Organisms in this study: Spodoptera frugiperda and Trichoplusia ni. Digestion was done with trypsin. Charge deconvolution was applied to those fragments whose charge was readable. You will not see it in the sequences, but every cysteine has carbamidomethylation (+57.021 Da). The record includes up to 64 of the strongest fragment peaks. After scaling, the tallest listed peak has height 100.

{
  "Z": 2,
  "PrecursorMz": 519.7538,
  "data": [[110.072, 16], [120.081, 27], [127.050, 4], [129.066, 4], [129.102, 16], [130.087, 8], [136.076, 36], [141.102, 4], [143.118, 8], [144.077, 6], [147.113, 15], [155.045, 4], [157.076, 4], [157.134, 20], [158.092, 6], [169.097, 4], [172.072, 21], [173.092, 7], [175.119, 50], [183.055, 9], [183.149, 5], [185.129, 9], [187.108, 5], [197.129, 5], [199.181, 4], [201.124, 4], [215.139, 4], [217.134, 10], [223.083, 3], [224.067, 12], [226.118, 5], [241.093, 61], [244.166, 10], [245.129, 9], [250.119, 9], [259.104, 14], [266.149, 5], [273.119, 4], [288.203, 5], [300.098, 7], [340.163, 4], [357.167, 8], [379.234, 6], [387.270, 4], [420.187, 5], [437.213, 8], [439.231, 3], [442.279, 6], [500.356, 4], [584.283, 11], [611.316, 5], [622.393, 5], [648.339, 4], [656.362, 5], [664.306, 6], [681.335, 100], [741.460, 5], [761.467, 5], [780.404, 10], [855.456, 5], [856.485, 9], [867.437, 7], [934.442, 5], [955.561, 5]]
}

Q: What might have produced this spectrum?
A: NGSVPFFDR (0.99)

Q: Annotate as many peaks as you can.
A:
175.119  y1
437.213  y3
584.283  y4
681.335  y5
780.404  y6
867.437  y7
172.072  b2
259.104  b3
158.092  y1-NH3
273.119  y2-NH3
420.187  y3-NH3
664.306  y5-NH3
155.045  b2-NH3
241.093  b3-H2O
340.163  b4-H2O
144.077  a2
169.097  internal SV-H2O
187.108  internal SV
197.129  internal VP
217.134  internal PF-CO
245.129  internal PF
120.081  Imm-F

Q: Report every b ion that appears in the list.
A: b2 and b3.